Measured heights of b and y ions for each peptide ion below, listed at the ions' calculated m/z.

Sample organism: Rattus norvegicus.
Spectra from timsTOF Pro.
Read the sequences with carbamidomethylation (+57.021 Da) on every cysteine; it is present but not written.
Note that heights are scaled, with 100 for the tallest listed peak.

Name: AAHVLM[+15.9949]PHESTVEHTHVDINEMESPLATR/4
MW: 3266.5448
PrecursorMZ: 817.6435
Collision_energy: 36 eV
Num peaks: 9
347.204 53 y3
379.209 68 b4
492.293 55 b5
557.341 70 y5
644.373 88 y6
773.415 86 y7
856.917 73 y15^2
904.456 50 y8
1089.515 100 b10

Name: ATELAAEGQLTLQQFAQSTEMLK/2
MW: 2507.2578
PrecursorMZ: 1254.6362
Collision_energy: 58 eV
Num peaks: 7
415.219 100 b4
486.256 43 b5
836.418 54 y7
871.416 71 b9
907.455 46 y8
1198.631 75 b12
1310.641 37 y11

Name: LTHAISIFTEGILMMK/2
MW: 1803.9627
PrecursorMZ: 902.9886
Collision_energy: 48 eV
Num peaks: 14
352.198 82 b3
423.235 89 b4
536.319 41 b5
623.351 77 b6
692.383 57 y6
736.435 52 b7
821.426 61 y7
922.474 40 y8
984.551 100 b9
1069.542 43 y9
1170.615 42 b11
1269.658 21 y11
1382.742 62 y12
1453.779 51 y13

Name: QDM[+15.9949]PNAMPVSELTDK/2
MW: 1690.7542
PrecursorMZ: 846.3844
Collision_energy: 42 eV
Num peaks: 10
363.187 59 y3
391.128 100 b3
476.271 91 y4
804.302 47 b7
888.467 45 y8
1019.508 22 y9
1090.545 10 y10
1204.588 56 y11
1216.497 48 b11
1301.641 30 y12

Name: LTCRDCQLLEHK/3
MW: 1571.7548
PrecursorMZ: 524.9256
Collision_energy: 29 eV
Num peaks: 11
413.214 39 y3
526.298 85 y4
639.382 89 y5
646.298 51 b5
679.819 93 y10^2
730.343 82 y11^2
767.441 100 y6
927.472 59 y7
934.387 25 b7
1042.499 58 y8
1047.471 65 b8